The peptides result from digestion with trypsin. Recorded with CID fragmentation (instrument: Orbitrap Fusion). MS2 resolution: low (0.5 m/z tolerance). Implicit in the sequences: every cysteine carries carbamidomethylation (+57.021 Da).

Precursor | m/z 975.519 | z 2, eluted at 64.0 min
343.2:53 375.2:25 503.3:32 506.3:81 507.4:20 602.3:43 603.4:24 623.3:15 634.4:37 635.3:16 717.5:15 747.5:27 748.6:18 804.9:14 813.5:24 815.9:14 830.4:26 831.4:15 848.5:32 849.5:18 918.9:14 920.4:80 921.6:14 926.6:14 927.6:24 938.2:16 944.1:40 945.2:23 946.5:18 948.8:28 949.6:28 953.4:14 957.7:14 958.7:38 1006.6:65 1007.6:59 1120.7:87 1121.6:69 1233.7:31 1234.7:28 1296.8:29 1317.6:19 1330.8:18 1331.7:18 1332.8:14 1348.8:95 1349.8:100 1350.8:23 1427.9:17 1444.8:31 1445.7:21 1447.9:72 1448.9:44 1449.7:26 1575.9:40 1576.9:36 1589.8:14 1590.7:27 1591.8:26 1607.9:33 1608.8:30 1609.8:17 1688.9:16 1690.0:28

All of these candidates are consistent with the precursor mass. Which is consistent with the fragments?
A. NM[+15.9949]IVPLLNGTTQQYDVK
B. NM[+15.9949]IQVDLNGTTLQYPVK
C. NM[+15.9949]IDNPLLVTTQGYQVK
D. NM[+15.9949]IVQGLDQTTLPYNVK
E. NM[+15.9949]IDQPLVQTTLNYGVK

Option: B; peptide: NM[+15.9949]IQVDLNGTTLQYPVK. b and y ions matched: 5 for A, 22 for B, 6 for C, 9 for D and 6 for E.

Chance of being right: 99%
What each peak is: 1349.8 y12 13C, 1348.8 y12, 1120.7 y10, 506.3 y4, 1447.9 y13, 1121.6 y10 13C, 1006.6 y9, 343.2 y3, 1448.9 y13 13C, 602.3 b5, 1575.9 y14, 634.4 y5, 1576.9 y14 13C, 1607.9 b14, 848.5 y7, 503.3 b4, 1233.7 y11, 1444.8 b13, 1608.8 b14 13C, 949.6 y8, 1234.7 y11 13C, 1590.7 b14-NH3, 747.5 y6, 830.4 b7, 1591.8 b14-NH3 13C, 375.2 b3, 813.5 b7-NH3, 1445.7 b13 13C, 507.4 y4 13C, 849.5 y7 13C, 1330.8 y12-H2O, 1688.9 y15, 635.3 y5 13C, 831.4 b7 13C, 717.5 b6, 1589.8 b14-H2O